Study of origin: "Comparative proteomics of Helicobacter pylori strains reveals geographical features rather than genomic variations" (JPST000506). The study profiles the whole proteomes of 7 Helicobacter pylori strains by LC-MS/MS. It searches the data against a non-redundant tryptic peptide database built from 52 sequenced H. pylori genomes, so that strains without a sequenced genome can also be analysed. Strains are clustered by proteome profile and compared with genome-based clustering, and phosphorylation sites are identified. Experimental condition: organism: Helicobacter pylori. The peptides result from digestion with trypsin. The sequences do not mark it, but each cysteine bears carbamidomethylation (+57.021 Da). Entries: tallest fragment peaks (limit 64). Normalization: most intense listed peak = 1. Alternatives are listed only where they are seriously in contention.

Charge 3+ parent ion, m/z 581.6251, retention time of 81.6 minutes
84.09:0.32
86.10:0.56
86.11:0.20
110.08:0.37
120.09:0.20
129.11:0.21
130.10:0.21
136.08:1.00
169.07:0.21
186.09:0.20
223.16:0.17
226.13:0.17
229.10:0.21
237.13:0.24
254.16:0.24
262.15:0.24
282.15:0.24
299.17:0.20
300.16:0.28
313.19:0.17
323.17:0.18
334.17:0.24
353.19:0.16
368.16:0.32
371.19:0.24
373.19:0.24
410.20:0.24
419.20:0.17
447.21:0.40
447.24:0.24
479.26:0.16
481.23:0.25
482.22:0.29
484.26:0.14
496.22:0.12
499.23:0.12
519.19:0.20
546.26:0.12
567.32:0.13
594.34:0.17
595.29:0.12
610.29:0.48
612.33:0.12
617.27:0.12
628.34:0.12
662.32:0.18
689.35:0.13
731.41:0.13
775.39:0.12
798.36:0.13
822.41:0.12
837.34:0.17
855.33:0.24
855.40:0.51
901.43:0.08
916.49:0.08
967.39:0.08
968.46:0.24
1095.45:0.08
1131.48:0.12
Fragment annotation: 447.21 = y4 | 610.29 = y5 +Y | 798.36 = y7 +ST | 855.40 = y8 +G | 968.46 = y9 +L | 1131.48 = y10 +Y | 186.09 = b2 +QG | 299.17 = b3 +I | 499.23 = b5 +EA | 612.33 = b6 +I | 775.39 = b7 +Y | 837.34 = y8-H2O | 419.20 = y8-H2O++ | 282.15 = b3-NH3 | 410.20 = b4-H2O | 481.23 = b5-H2O | 482.22 = b5-NH3 | 594.34 = b6-H2O | 595.29 = b6-NH3 | 300.16 = GIE internal | 371.19 = GIEA internal
Candidate: QGIEAIYLGSTYGQDK, probability 0.99
Mass error: +0.7 ppm
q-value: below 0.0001
Protein match: UDP-N-acetylglucosamine--N-acetylmuramyl-(pentapeptide) pyrophosphoryl-undecaprenol N-acetylglucosamine transferase (murG, O25770)
Species: Helicobacter pylori